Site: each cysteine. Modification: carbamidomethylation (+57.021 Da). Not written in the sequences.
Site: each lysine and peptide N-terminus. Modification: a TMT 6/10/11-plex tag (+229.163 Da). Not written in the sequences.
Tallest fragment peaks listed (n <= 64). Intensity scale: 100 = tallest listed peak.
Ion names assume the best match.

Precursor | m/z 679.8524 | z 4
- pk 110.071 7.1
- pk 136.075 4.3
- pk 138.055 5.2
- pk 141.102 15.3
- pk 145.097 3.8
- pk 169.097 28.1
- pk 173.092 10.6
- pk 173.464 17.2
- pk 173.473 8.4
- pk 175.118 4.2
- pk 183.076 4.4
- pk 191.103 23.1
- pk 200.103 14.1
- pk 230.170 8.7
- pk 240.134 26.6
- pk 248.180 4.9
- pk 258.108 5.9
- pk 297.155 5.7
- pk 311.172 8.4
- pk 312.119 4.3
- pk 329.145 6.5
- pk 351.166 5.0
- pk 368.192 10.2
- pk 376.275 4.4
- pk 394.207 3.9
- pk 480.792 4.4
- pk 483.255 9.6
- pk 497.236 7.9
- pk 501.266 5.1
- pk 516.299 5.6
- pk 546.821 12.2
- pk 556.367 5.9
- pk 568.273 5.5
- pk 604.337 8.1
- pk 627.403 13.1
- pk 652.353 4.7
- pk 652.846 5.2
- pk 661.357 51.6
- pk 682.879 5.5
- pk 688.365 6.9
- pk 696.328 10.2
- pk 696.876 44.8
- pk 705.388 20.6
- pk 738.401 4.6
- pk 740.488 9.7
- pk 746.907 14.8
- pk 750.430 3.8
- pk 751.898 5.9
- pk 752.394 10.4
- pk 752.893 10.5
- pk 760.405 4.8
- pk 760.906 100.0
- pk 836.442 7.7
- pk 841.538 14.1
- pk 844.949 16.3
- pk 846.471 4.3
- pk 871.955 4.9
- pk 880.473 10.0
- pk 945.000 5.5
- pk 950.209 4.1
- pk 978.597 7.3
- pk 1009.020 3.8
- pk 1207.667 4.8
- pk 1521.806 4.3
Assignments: y2 +TA (191.10), y6 (501.27), b3 +VLN (556.37), b4 +A (627.40), b5 +L (740.49), b6 +T (841.54), b7 +H (978.60), b8++ +N (546.82), b9 +N[+0.9840] (1207.67), b9++ (604.34), b10++ +N (661.36), b11++ +A (696.88), b12++ +Q (760.91), b14++ +PA (844.95), b15++ +A (880.47), b17++ +QE (1009.02), y2-H2O (173.09), y6-H2O (483.26), b7-H2O++ (480.79), b10-H2O++ (652.35), b10-NH3++ (652.85), b11-NH3++ (688.37), b12-H2O++ (751.90), b12-NH3++ (752.39), b14-NH3++ (836.44), b15-NH3++ (871.96), int. PA-CO (141.10), int. PA (169.10), int. AQ (200.10), int. PAA (240.13), int. QE (258.11), int. AQP (297.16), int. PAAA (311.17), int. AQE (329.15), int. AQPA (368.19), int. PAAQE (497.24), int. PAAQEA (568.27), Imm-H (110.07), tag ion (230.17), b12-NH3++ isotope (752.89)
Putative IDs: {"VLNALTHNN[+0.9840]NAQPAAQEAQPAAATA": 0.85, "VLNALTHN[+0.9840]NNAQPAAQEAQPAAATA": 0.10}
The doubt is over which residue is modified.
PTMs: deamidation on N9 | Calculated monoisotopic mass: 2715.3779 Da | Share of listed intensity explained: 78% | From protein: RNA recognition motif-containing protein (CTHT_0044440, G0S940) | Location: 242-266 | Measured neutral mass: 2715.380 Da

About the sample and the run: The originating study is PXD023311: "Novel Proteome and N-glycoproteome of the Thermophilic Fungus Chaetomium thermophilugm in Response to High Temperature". Taxonomy: Thermochaetoides thermophila. Recorded for this sample: strain: CGMCC 3.17990; material: mycelium; medium: CCM medium; time: 3 days growth; temperature: 30, 50 and 55 °C mixed in one TMT set; fraction: 4. The peptides come from proteins digested with trypsin. For these measurements the instrument was Q Exactive Plus and fragmentation was done by HCD.